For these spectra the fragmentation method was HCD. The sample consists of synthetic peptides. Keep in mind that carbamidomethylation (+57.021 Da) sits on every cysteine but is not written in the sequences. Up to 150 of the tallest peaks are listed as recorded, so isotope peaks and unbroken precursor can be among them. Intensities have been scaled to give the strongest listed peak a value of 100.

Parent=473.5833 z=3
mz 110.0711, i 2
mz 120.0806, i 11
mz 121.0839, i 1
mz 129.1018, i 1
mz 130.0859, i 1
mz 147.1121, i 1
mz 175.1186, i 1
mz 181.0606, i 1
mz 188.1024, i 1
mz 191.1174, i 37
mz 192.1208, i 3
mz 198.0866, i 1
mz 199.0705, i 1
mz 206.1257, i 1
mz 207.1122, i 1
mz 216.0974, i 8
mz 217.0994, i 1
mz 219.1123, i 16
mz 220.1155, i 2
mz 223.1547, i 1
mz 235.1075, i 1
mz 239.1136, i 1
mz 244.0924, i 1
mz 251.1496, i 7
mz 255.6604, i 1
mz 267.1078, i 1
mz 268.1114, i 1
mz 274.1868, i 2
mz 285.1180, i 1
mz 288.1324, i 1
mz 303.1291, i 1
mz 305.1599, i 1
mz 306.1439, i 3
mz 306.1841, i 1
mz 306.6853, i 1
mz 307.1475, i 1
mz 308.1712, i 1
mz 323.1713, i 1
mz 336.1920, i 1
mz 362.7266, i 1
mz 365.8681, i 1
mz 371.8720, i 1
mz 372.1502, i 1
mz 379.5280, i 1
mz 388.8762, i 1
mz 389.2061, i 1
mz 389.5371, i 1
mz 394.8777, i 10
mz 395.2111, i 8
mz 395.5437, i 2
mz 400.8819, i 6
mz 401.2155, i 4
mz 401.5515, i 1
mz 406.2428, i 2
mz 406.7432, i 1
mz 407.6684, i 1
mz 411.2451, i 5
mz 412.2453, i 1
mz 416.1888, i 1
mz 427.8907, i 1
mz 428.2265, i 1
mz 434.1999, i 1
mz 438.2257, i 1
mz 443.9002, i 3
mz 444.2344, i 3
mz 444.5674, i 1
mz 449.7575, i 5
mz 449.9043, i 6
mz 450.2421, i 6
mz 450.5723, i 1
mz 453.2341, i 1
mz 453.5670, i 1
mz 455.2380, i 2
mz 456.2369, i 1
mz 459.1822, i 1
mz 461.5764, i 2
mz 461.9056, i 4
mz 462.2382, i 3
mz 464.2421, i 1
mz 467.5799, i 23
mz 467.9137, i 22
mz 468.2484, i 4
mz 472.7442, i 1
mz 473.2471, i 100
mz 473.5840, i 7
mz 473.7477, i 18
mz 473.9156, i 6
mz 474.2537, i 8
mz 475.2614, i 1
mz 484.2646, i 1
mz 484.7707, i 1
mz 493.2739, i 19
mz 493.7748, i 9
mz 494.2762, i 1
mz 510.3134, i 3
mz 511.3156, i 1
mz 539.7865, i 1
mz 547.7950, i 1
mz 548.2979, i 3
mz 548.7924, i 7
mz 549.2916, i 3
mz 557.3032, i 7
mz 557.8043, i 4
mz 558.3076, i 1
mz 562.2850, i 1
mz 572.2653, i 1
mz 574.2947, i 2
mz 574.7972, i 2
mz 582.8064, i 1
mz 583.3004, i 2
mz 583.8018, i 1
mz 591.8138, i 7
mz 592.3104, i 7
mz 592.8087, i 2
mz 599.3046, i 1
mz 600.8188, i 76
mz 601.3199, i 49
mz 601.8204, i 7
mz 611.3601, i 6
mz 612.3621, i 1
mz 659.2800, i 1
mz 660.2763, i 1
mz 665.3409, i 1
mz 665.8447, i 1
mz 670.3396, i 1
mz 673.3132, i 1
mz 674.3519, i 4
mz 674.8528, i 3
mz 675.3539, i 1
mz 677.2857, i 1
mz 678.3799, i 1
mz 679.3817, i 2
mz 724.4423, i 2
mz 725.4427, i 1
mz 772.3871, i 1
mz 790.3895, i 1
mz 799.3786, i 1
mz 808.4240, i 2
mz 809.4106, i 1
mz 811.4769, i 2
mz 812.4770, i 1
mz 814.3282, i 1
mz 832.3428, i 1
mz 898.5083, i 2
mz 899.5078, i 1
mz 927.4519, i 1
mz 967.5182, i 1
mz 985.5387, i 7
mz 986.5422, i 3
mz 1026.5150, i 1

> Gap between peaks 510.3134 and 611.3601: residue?
Here the gap is 101.0467, a match for threonine (T) with its residue mass of 101.0477.

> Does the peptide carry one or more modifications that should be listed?
No.

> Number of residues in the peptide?
The peptide is 13 residues long.

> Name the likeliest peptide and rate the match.
AFSQSSSLTVHVR - 0.99

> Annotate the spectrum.
175.1186 = y1 | 274.1868 = y2 | 411.2451 = y3 | 206.1257 = y3²⁺ | 510.3134 = y4 | 255.6604 = y4²⁺ | 611.3601 = y5 | 306.1841 = y5²⁺ | 724.4423 = y6 | 362.7266 = y6²⁺ | 811.4769 = y7 | 406.2428 = y7²⁺ | 898.5083 = y8 | 449.7575 = y8²⁺ | 985.5387 = y9 | 493.2739 = y9²⁺ | 557.3032 = y10²⁺ | 371.8720 = y10³⁺ | 600.8188 = y11²⁺ | 400.8819 = y11³⁺ | 674.3519 = y12²⁺ | 449.9043 = y12³⁺ | 219.1123 = b2 | 306.1439 = b3 | 434.1999 = b4 | 484.2646 = y9-H2O²⁺ | 548.2979 = y10-H2O²⁺ | 548.7924 = y10-NH3²⁺ | 591.8138 = y11-H2O²⁺ | 592.3104 = y11-NH3²⁺ | 665.3409 = y12-H2O²⁺ | 665.8447 = y12-NH3²⁺ | 288.1324 = b3-H2O | 416.1888 = b4-H2O | 677.2857 = b7-H2O | 191.1174 = a2 | 467.5799 = precursor-H2O³⁺ | 473.5840 = precursor³⁺ | 188.1024 = internal-SQ-CO | 198.0866 = internal-SQ-H2O | 207.1122 = internal-FS-CO | 216.0974 = internal-SQ | 235.1075 = internal-FS | 285.1180 = internal-SQS-H2O | 303.1291 = internal-SQS | 110.0711 = immonium H | 120.0806 = immonium F | 121.0839 = immonium F iso1 | 192.1208 = a2 iso1 | 217.0994 = internal-SQ iso1 | 220.1155 = b2 iso1 | 306.6853 = y5²⁺ iso1 | 307.1475 = b3 iso1 | 401.2155 = y11³⁺ iso1 | 401.5515 = y11³⁺ iso2 | 406.7432 = y7²⁺ iso1 | 412.2453 = y3 iso1 | 450.2421 = y12³⁺ iso1 | 450.5723 = y12³⁺ iso2 | 467.9137 = precursor-H2O³⁺ iso1 | 468.2484 = precursor-H2O³⁺ iso2 | 473.9156 = precursor³⁺ iso1 | 474.2537 = precursor³⁺ iso2 | 484.7707 = y9-H2O²⁺ iso1 | 493.7748 = y9²⁺ iso1 | 494.2762 = y9²⁺ iso2 | 511.3156 = y4 iso1 | 549.2916 = y10-NH3²⁺ iso1 | 557.8043 = y10²⁺ iso1 | 558.3076 = y10²⁺ iso2 | 592.8087 = y11-NH3²⁺ iso1 | 601.3199 = y11²⁺ iso1 | 601.8204 = y11²⁺ iso2 | 612.3621 = y5 iso1 | 674.8528 = y12²⁺ iso1 | 675.3539 = y12²⁺ iso2 | 725.4427 = y6 iso1 | 812.4770 = y7 iso1 | 899.5078 = y8 iso1 | 986.5422 = y9 iso1